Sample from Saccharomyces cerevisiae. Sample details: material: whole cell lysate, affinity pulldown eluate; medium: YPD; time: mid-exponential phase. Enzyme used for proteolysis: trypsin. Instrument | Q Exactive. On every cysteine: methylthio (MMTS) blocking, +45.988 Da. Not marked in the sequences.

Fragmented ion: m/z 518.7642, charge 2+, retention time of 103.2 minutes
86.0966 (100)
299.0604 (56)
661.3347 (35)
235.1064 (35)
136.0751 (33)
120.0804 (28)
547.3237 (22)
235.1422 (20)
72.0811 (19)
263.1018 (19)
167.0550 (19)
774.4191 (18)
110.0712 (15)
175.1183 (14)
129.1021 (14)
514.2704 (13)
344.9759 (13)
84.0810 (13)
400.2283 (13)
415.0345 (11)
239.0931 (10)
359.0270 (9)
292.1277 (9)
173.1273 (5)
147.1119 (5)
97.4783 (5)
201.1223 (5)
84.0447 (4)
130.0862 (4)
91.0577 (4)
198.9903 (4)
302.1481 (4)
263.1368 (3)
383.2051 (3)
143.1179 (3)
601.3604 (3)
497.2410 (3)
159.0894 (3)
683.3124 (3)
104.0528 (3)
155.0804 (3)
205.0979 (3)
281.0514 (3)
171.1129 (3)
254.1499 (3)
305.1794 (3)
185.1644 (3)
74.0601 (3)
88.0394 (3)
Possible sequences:
* DFIFNPQR (prob. 99%)
Modified residues: none | Molecular formula: C48H69N13O13 | Precursor mass error: +0.1 ppm | Bonds covered: 5 of 7 | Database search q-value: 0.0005 | Protein match: Zinc-regulated transporter 1 (ZRT1, P32804) | Observed mass: 1035.514 Da
Labelled peaks:
175.1183 → y_1
400.2283 → y_3
514.2704 → y_4
661.3347 → y_5
774.4191 → y_6
263.1018 → b_2
383.2051 → y_3-17
497.2410 → y_4-17
88.0394 → a_1
235.1064 → a_2
84.0447 → immonium Q-17
86.0966 → immonium L/I
120.0804 → immonium F